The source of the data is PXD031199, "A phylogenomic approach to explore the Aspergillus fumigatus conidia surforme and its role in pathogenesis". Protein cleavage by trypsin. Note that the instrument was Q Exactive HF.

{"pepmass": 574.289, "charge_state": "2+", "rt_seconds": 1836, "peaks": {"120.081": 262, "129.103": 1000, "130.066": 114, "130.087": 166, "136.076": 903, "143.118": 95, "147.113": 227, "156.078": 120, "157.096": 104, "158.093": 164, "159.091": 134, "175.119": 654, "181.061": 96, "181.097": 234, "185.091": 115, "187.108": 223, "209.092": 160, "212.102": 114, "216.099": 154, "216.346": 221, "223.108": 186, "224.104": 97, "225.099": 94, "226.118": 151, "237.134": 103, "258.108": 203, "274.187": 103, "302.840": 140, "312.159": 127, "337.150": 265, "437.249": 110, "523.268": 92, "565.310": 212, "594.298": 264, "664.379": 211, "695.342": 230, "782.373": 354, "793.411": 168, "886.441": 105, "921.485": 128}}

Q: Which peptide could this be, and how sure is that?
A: EPQEVQYVR - 99%

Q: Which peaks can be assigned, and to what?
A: 136.076 immonium Y | 158.093 y(1)-NH3 | 175.119 y(1) | 209.092 b(2)-H2O | 274.187 y(2) | 337.150 b(3)-H2O | 437.249 y(3) | 565.310 y(4) | 664.379 y(5) | 921.485 y(7)

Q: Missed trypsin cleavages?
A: It has none.

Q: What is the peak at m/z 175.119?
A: The ion at m/z 175.119 is y(1), corresponding to the last residue (R), charge 1+.

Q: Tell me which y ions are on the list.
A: y1, y2, y3, y4, y5 and y7.